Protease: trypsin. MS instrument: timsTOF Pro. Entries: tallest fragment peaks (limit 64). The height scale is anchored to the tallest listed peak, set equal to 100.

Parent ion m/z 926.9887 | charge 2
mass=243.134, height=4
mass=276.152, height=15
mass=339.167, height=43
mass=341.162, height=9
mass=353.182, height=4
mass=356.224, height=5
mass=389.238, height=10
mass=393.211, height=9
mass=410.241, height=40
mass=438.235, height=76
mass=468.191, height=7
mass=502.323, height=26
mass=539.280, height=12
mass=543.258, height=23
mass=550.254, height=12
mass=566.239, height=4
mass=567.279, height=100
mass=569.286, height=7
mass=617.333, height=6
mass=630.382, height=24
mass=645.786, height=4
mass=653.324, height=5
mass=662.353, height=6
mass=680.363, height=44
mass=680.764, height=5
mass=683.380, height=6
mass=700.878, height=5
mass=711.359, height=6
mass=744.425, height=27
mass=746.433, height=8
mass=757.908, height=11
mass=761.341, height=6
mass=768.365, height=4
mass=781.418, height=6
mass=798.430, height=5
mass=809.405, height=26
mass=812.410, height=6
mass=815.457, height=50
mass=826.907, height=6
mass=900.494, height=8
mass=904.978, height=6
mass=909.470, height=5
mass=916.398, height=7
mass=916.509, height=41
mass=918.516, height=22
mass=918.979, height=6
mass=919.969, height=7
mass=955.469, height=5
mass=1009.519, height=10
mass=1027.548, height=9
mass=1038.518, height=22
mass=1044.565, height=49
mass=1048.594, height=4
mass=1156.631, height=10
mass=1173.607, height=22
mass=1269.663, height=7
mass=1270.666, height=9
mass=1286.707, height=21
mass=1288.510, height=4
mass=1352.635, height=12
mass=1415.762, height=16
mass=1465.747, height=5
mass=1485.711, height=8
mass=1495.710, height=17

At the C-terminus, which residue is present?
K (lysine).

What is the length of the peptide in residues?
Length: 16 residues.

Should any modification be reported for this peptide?
Yes. To be listed: cyclisation to pyroglutamate on the N-terminus.

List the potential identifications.
[-17.0265]-QINVELEQTANQLIEK
Match confidence: 99%
Alternative assignments: none

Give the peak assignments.
y2 (276.152), y3 (389.238), y4 (502.323), y5 (630.382), y6 (744.425), y7 (815.457), y8 (916.509), y9 (1044.565), y10 (1173.607), y11 (1286.707), y13++ (757.908), b3 (339.167), b4 (438.235), b5 (567.279), b6 (680.363), b7 (809.405), b9 (1038.518), y7-NH3 (798.430), y9-NH3 (1027.548), y11-NH3 (1269.663), b5-NH3 (550.254), b6-H2O (662.353), a4 (410.241), a5 (539.280), int(EL) (243.134), y11-NH3 M+1 (1270.666)

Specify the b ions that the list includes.
b3, b4, b5, b6, b7 and b9.